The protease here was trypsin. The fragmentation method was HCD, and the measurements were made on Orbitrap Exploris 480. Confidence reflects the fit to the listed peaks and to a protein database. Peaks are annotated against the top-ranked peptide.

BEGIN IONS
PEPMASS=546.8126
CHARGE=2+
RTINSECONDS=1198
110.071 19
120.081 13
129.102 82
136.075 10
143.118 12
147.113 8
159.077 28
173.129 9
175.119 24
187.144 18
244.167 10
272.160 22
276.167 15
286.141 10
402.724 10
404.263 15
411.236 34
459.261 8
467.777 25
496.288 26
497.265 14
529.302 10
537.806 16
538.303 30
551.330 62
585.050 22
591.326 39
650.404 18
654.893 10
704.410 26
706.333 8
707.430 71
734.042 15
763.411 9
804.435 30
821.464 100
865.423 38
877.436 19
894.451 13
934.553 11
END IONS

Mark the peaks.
{"y1": 175.119, "y2": 276.167, "y3": 404.263, "y4": 551.330, "y5": 650.404, "y7": 821.464, "y7(2+)": 411.236, "y8": 934.553, "y8(2+)": 467.777, "y9(2+)": 496.288, "b2": 159.077, "b3": 272.160, "y7-17": 804.435, "y7-17(2+)": 402.724, "y8-17(2+)": 459.261, "a3": 244.167, "precursor-18(2+)": 537.806, "precursor-17(2+)": 538.303, "Imm-F": 120.081}

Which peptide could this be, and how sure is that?
TGLNGVFKTR
Confidence: 99%